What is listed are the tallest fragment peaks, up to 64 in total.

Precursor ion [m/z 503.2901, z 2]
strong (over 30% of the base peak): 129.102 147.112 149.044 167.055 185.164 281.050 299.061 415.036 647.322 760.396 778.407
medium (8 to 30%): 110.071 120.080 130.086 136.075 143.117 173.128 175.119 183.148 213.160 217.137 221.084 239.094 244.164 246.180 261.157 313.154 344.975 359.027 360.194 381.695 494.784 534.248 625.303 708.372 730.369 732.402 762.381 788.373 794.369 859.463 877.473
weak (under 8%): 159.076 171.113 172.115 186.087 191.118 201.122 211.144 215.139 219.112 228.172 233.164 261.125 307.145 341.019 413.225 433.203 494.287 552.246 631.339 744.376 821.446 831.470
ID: KVFEDIVR
Conf.: 0.99
Mods: none
Molecular formula: C46H76N12O13
Precursor error: +0.2 ppm
Matched intensity: 18%
Bonds covered: 5 of 7
Order taken from the database: E4-I6
Explained peaks: 120.080 = imm(F), 175.119 = y1, 211.144 = b2-NH3, 228.172 = b2, 494.287 = parent-H2O^2+, 494.784 = parent-NH3^2+, 631.339 = y5, 732.402 = b6, 760.396 = y6-H2O, 778.407 = y6, 831.470 = b7, 859.463 = y7-H2O, 877.473 = y7

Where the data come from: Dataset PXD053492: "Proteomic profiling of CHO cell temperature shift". Material from Cricetulus griseus was analysed. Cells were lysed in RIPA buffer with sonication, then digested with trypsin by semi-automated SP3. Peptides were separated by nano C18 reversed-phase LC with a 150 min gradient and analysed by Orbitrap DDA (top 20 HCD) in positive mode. Experimental condition: strain: CHO-K1 (monoclonal antibody producing); material: cells; medium: SFM-II; treatment: 37 °C (no shift). Enzymatic digestion was performed using trypsin. Instrument = Orbitrap Eclipse; fragmentation = HCD.